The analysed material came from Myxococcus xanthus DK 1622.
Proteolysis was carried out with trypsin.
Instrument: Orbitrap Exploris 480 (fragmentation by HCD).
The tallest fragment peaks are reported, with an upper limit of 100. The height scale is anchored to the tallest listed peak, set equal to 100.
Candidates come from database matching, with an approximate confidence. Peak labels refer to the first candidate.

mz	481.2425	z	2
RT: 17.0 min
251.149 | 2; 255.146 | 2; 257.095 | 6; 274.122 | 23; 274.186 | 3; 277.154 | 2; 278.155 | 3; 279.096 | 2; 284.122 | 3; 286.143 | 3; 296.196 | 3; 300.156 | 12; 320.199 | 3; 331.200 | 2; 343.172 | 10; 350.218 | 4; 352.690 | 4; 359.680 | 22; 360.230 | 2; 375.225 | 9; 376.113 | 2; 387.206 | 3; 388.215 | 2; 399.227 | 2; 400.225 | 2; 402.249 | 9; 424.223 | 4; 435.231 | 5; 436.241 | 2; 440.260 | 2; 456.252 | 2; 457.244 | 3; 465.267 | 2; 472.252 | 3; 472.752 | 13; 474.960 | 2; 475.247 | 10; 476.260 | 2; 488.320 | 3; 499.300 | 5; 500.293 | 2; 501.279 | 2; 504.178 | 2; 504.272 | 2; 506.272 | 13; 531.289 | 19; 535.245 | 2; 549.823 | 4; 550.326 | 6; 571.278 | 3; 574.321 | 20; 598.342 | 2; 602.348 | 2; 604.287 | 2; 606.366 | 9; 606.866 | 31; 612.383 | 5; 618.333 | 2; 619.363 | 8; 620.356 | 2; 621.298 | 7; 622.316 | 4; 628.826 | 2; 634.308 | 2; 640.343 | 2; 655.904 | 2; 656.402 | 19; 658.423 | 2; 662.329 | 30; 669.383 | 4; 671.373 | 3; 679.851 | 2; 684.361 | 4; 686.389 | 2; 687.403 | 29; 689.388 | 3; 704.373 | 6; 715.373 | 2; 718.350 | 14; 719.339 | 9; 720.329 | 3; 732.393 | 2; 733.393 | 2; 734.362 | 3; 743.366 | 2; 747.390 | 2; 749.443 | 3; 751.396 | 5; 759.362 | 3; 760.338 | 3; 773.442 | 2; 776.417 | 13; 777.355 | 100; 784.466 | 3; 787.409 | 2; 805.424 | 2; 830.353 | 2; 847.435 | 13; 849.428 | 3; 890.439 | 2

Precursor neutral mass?
Taking the proton mass 1.00728 off the m/z and then multiplying by 2 gives 960.470 Da.

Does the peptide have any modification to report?
None.

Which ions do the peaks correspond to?
y2 = 274.186, b3 = 300.156, y3 = 402.249, DMEQ internal = 504.178, y4 = 531.289, y5 = 662.329, y6 = 777.355, y7 = 890.439

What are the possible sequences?
ALDMEQVR [very high, 99%]

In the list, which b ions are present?
b3.

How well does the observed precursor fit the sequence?
The error is +0.6 ppm relative to the theoretical m/z of 481.2422.

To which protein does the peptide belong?
Thioredoxin (trx, Q1CXA8), residues 105 to 112.

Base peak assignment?
m/z 777.355 is due to y6, that is, the last 6 residues (DMEQVR), charge 1+.